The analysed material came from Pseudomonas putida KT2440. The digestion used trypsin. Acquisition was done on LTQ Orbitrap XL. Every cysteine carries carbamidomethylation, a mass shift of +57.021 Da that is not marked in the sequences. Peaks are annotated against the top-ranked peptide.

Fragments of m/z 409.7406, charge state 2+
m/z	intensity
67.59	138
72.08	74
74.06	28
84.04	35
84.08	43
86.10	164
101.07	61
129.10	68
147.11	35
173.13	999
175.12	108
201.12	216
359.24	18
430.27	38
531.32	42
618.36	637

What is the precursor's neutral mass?
(m/z − 1.00728) × 2 = 817.467 Da.

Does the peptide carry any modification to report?
Negative.

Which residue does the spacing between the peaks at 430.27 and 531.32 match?
Between the peaks lies a gap of 101.05, matching threonine (T), for which the residue mass is 101.05.

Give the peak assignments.
y1 175.12, y3 359.24, y4 430.27, y5 531.32, y6 618.36, b2 201.12, a1 74.06, a2 173.13, V immonium 72.08, L/I immonium 86.10

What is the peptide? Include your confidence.
TVSTAIAR (prob. 99%)

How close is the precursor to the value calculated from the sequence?
The expected m/z is 409.7402, making the error +1.1 ppm.